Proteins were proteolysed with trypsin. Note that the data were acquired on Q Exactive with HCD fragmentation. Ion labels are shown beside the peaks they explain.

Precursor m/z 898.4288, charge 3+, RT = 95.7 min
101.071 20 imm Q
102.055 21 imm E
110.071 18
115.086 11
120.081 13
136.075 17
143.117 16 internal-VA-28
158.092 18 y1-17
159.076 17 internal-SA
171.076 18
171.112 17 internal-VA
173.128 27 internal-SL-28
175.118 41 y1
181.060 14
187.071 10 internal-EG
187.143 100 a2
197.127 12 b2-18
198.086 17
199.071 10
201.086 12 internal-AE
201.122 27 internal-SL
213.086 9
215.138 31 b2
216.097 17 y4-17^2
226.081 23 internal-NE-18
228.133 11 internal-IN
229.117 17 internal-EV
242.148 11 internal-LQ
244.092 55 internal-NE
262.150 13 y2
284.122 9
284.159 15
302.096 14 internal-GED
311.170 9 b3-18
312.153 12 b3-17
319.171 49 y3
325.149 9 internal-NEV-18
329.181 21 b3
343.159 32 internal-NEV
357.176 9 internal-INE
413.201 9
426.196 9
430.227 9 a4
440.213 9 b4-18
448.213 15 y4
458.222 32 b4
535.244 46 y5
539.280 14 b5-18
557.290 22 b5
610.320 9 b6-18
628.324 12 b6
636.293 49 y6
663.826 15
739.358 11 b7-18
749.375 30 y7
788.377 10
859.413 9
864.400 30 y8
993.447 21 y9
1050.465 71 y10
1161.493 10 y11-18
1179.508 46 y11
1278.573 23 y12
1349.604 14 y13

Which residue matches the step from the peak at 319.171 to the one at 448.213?
That is a gap of 129.042, so it matches glutamate (E) (residue mass 129.043).

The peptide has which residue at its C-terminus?
Arginine (R)

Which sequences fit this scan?
TINEVAETSLQSAAVEGEDLTSEGSR [secure]

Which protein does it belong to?
Bm1007 (Bm1007, A0A4E9FGB6), residues 76 to 101.

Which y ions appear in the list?
y1, y2, y3, y4, y5, y6, y7, y8, y9, y10, y11, y12 and y13.